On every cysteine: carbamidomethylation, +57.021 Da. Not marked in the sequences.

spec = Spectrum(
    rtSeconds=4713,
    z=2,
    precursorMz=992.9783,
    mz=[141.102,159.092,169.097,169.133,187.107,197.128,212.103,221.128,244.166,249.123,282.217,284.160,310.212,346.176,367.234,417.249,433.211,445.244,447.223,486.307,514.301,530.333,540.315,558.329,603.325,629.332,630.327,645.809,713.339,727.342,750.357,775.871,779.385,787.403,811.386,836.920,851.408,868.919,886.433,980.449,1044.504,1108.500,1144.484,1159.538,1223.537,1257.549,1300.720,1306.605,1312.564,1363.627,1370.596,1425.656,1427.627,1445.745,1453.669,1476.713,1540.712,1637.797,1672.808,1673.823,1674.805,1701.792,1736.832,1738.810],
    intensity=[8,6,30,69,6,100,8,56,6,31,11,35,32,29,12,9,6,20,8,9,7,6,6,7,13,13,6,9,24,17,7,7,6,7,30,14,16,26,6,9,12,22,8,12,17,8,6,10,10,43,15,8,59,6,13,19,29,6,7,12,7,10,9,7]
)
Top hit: TFPVIGFDQETM[+15.9949]RYPAP [0.99]
Modifications: oxidation on M12
Elemental formula: C91H133N21O27S
Monoisotopic mass: 1983.9400 Da
Bonds covered: 14 of 16
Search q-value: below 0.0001
From protein: Serine hydroxymethyltransferase (SHMT2, D8LUA3)
Location: 475-491
Order not fixed by the main ion series: T1-F2, A16-P17
Fragment assignments: 169.097: y2-H2O, 169.133: PV-CO internal, 187.107: y2, 197.128: PV internal, 221.128: a2, 249.123: b2, 284.160: y3, 310.212: PVI internal, 346.176: b3, 367.234: PVIG internal, 417.249: a4, 433.211: IGFD internal, 445.244: b4, 447.223: y4, 514.301: PVIGF internal, 530.333: a5, 540.315: b5-H2O, 558.329: b5, 603.325: y5, 629.332: PVIGFD internal, 750.357: y6, 811.386: y14-H2O^2, 836.920: y15-CH4SO^2, 851.408: y7, 868.919: y15^2, 980.449: y8, 1044.504: y9-CH4SO, 1108.500: y9, 1159.538: y10-CH4SO, 1223.537: y10, 1306.605: y11-CH4SO, 1363.627: y12-CH4SO, 1370.596: y11, 1427.627: y12, 1476.713: y13-CH4SO, 1540.712: y13, 1637.797: b14-CH4SO, 1701.792: b14, 1736.832: y15

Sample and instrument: Material from Ectocarpus siliculosus was analysed. Experimental condition: strain: Ec32; material: histones from isolated nuclei; extract: acid-extracted histones, SDS-PAGE gel band, protease digest. Digestion enzyme: trypsin. Data were collected with HCD fragmentation on Q Exactive HF-X.